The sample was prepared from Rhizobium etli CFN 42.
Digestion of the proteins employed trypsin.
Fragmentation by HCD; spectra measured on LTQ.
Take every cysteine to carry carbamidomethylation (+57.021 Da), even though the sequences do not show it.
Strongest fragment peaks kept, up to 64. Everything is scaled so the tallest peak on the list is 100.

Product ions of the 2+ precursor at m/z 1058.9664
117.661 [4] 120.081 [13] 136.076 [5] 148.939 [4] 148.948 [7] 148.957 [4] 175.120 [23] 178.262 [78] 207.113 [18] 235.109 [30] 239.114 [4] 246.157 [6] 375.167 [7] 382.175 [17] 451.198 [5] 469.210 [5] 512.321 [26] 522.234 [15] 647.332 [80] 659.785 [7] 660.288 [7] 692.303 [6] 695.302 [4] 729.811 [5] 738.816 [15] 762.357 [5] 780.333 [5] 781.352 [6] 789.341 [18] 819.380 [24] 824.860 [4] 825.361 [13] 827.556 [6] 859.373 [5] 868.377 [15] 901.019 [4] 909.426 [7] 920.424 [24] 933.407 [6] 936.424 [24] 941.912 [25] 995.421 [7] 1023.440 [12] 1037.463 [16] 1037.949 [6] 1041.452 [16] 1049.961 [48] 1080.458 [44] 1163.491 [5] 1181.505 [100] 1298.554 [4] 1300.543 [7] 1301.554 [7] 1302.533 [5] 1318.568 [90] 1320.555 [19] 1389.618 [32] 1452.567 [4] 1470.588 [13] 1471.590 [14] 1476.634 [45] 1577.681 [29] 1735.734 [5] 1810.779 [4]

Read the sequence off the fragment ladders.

Precursor neutral mass is 2115.918 Da (m/z 1058.9664, charge state 2+).

y series from the C-terminal end, starting value H2O + H+ (19.018):
y1 175.120: +156.102 = R
y2 246.157: +71.037 = A
y 647.332: +401.175 = an unresolved gap
y 762.357: +115.025 = D
y 819.380: +57.023 = G
y 920.424: +101.044 = T
y 1080.458: +160.034 = C(+57.02)
y 1181.505: +101.047 = T
y 1318.568: +137.063 = H
y 1389.618: +71.050 = A
y 1476.634: +87.016 = S
y 1577.681: +101.047 = T
y 1735.734: +158.053 = maybe A + S, or G + T; order not shown
Last y -> MH+ (whole peptide): 381.19 = an unresolved gap

b fragments, read from the N-terminus, starting with one proton (1.007):
b2 235.109: +234.102 = maybe A + Y, or F + S, or H + P; order not shown
b3 382.175: +147.066 = F
b4 469.210: +87.035 = S
b 936.424: +467.214 = an unresolved gap
b 1037.463: +101.039 = T
b 1298.554: +261.091 = maybe C(+57.02) + T, or M(+15.99) + N; order not shown
b 1470.588: +172.034 = maybe D + G; order not shown

Given the precursor mass, the b ion at 469.210 and the y ion at 1577.681 break bonds that are 71.04 apart: A

What the steps support is [gap 234.102]FSATSAHTCTGD[gap 401.175]AR; they leave the rest open.

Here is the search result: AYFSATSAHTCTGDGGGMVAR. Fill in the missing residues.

234.102: AY, 234.100 by calculation
401.175: GGGMV, 401.173 by calculation
Calculated mass 2115.910 Da; observed 2115.918 Da.

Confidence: high
Ions assigned: [(175.120, "y1+"), (246.157, "y2+"), (647.332, "y7+"), (762.357, "y8+"), (819.380, "y9+"), (920.424, "y10+"), (1080.458, "y11+"), (1181.505, "y12+"), (1318.568, "y13+"), (659.785, "y13++"), (1389.618, "y14+"), (695.302, "y14++"), (1476.634, "y15+"), (738.816, "y15++"), (1577.681, "y16+"), (789.341, "y16++"), (824.860, "y17++"), (1735.734, "y18+"), (868.377, "y18++"), (941.912, "y19++"), (1023.440, "y20++"), (235.109, "b2+"), (382.175, "b3+"), (469.210, "b4+"), (936.424, "b9+"), (1037.463, "b10+"), (1298.554, "b12+"), (1470.588, "b14+"), (1163.491, "y12-H2O+"), (1300.543, "y13-H2O+"), (1301.554, "y13-NH3+"), (729.811, "y15-H2O++"), (780.333, "y16-H2O++"), (859.373, "y18-H2O++"), (933.407, "y19-NH3++"), (451.198, "b4-H2O+"), (522.234, "b5-H2O+"), (781.352, "b8-H2O+"), (1452.567, "b14-H2O+"), (207.113, "a2+"), (1049.961, "prec-H2O++"), (239.114, "int. HT"), (120.081, "imm F"), (136.076, "imm Y"), (660.288, "y13++ iso1"), (1471.590, "b14+ iso1")]